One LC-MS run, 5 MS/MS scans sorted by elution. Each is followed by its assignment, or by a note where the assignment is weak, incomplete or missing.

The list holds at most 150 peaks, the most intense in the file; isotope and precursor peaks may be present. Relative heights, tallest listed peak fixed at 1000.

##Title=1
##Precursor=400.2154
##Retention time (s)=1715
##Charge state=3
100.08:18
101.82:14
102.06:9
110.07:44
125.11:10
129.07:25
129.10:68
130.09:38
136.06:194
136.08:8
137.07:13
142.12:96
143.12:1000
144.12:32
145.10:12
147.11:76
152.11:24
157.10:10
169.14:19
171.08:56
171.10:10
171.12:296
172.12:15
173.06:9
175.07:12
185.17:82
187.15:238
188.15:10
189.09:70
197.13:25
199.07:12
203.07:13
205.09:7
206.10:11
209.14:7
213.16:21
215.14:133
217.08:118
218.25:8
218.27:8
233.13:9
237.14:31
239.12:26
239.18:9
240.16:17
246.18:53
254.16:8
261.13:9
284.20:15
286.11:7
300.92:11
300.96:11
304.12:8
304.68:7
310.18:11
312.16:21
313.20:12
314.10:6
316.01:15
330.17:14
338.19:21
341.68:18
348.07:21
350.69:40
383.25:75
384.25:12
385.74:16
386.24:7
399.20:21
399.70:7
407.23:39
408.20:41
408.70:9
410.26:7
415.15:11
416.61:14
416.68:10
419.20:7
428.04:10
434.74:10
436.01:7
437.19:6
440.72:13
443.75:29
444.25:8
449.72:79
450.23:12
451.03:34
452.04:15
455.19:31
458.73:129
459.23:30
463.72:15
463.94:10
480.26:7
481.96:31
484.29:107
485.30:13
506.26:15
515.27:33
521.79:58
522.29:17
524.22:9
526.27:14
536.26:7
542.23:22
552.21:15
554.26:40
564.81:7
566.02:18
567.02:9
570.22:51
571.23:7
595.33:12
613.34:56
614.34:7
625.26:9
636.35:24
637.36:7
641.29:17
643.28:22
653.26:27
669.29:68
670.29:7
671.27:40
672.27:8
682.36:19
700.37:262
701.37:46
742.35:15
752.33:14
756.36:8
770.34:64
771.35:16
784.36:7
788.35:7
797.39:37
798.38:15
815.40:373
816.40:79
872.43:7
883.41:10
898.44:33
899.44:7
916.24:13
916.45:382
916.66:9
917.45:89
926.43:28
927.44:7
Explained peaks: no assignments
Peptide candidates: no peptide assigned

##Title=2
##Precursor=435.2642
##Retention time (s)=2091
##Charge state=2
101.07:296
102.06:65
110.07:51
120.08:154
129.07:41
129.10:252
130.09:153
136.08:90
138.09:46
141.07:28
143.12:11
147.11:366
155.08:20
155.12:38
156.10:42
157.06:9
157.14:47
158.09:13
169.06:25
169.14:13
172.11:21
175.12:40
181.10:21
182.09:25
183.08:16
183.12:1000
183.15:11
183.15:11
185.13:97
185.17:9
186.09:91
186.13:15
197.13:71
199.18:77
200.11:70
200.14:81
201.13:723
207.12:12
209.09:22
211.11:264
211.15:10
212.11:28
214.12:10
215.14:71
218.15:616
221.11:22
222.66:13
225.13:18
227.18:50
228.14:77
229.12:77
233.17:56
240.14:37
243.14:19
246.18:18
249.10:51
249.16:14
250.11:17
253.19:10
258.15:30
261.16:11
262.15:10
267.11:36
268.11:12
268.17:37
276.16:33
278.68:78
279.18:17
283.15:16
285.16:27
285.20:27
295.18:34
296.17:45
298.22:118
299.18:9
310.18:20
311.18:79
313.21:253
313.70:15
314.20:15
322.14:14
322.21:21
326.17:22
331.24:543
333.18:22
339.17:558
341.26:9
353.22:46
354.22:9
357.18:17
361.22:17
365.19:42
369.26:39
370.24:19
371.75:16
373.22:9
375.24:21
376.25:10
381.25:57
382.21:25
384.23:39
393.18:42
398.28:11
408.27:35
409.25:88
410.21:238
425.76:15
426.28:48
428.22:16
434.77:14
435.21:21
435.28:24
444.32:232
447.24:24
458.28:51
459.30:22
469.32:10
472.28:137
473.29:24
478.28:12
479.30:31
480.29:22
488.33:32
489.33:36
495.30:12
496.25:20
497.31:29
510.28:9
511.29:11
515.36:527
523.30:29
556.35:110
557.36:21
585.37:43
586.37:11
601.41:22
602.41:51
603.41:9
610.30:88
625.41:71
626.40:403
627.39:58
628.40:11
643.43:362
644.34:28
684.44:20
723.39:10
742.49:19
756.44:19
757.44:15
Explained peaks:
y1 +K	147.11
y2 +E	276.16
y5 +PLV	585.37
y7 +NG	756.44
b2 +IN	228.14
b3 +G	285.16
b4 +P	382.21
b5 +L	495.30
y1-H2O	129.10
y1-NH3	130.09
y2-H2O	258.15
b2-NH3	211.11
b4-NH3	365.19
b5-NH3	478.28
a2	200.14
immonium E	102.06
y5 iso1	586.37
Peptide candidates:
#1 INGPLVEK [40%]

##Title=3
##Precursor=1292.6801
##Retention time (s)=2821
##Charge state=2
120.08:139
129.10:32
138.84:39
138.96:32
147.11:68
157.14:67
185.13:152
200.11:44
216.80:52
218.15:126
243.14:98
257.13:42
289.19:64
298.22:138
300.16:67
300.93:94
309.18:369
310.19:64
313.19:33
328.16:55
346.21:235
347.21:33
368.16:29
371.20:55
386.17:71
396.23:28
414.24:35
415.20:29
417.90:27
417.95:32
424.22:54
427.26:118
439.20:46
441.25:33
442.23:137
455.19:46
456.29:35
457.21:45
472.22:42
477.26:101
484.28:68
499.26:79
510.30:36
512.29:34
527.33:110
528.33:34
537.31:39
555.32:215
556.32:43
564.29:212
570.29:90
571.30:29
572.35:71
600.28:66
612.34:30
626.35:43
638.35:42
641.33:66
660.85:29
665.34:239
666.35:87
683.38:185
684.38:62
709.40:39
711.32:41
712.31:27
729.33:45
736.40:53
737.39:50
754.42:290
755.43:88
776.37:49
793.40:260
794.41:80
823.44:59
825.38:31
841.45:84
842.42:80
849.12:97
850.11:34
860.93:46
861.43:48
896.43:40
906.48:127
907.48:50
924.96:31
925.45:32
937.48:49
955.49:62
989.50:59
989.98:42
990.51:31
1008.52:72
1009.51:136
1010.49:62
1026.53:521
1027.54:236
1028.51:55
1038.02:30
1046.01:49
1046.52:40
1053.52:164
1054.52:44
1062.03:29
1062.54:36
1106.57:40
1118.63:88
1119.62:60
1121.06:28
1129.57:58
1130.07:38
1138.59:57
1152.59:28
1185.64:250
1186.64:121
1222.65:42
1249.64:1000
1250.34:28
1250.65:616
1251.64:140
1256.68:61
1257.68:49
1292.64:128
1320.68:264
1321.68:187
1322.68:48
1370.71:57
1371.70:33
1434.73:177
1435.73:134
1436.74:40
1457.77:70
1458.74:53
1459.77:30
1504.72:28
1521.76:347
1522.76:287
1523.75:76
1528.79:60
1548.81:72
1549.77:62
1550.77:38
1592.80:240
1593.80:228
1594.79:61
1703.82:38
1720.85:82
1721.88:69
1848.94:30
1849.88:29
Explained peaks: no assignments
Peptide candidates: unknown

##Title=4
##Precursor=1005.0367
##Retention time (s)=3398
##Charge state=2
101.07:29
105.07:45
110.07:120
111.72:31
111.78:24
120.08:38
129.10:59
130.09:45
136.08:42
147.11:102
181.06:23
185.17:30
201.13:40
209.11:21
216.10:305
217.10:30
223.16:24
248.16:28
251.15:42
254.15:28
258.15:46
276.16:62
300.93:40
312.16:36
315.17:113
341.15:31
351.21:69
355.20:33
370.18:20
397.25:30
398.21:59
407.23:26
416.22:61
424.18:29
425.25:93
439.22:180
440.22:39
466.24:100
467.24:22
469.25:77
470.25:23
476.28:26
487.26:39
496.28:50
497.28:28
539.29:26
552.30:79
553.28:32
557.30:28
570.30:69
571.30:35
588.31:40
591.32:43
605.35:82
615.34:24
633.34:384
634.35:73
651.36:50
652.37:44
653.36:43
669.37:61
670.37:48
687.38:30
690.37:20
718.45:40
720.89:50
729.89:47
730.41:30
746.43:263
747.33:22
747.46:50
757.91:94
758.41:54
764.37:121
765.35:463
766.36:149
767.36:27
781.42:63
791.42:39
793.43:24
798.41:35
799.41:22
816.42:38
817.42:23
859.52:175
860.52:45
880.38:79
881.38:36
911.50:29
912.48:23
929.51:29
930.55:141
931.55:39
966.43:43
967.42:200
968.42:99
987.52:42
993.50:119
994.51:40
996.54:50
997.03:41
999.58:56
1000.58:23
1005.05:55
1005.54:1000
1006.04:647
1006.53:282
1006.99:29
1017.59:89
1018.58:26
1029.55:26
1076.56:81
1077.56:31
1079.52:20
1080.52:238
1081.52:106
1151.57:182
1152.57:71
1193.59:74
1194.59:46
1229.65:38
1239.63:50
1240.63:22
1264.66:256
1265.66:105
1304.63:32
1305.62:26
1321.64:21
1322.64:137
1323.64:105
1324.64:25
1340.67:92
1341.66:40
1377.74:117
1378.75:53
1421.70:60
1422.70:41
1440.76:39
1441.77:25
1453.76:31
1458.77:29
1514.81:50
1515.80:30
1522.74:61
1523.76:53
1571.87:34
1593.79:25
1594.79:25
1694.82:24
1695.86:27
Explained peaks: no assignments
Peptide candidates: no confident match

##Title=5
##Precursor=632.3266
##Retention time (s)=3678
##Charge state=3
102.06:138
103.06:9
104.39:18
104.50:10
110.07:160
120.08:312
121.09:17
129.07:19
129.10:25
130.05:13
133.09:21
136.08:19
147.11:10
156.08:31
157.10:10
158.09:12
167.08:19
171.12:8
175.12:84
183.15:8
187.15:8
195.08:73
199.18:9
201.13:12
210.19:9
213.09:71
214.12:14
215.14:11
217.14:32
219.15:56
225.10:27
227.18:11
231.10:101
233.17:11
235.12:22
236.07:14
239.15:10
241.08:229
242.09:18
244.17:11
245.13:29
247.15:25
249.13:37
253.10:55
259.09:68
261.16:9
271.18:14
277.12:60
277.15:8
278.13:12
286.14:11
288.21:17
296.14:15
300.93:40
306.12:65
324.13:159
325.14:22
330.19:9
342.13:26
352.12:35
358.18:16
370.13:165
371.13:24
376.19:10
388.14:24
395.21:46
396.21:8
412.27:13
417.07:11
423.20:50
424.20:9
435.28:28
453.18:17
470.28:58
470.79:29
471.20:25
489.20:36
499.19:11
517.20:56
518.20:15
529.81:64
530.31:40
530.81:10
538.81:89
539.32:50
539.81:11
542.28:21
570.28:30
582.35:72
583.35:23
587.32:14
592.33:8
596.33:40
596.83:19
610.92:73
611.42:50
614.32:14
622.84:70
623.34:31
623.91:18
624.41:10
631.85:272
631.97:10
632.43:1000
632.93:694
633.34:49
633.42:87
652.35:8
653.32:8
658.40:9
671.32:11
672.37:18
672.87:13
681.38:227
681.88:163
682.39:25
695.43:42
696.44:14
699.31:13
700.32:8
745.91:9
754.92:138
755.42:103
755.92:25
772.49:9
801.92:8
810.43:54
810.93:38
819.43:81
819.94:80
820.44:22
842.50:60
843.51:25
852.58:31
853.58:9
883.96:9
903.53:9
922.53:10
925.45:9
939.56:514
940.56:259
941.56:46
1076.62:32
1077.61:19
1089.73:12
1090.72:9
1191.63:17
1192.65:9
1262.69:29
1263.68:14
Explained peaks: no assignments
Peptide candidates: not identified

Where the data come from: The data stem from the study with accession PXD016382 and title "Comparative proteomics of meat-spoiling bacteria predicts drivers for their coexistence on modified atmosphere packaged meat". Five meat-spoiling bacteria (Brochothrix thermosphacta and four lactic acid bacteria of the genera Carnobacterium and Leuconostoc) were grown in a meat simulation medium under constant aeration with air, 100% N2, 30% CO2/70% O2 or 30% CO2/70% N2. The study asks how oxygen and carbon dioxide reshape each species' proteome, using label-free quantitative proteomics of exponential-phase cells from triplicate cultures. Recorded for this sample: material: bacterial cells; medium: meat simulation medium; time: exponential growth phase. Protease for the digest: trypsin. Fragment spectra were generated by HCD and measured on Q Exactive HF-X.